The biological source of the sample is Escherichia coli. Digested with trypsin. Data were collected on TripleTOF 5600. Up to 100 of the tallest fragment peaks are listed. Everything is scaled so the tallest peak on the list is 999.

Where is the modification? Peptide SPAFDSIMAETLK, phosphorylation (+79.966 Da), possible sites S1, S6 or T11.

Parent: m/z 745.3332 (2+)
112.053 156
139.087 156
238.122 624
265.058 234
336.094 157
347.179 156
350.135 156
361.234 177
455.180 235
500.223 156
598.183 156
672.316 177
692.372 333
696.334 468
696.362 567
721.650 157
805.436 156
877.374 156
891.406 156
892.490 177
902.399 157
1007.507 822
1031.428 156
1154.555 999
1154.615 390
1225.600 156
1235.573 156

Ion evidence (b2 at 265.058, y9 at 1007.507 and y10 at 1154.555) fits S1, not S6. Fits S1, not T11: y6 at 692.372, y9 at 1007.507 and y10 at 1154.555. The answer is S1, corresponding to S(ph)PAFDSIMAETLK.

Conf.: high, 99%
Fragment assignments:
  238.122 b3-H3PO4
  265.058 b2
  336.094 b3
  350.135 internal-FDS
  500.223 b5-H3PO4
  598.183 b5
  692.372 y6
  696.334 p-H3PO4 2+
  805.436 y7
  892.490 y8
  902.399 b9-H3PO4
  1007.507 y9
  1154.555 y10
  1225.600 y11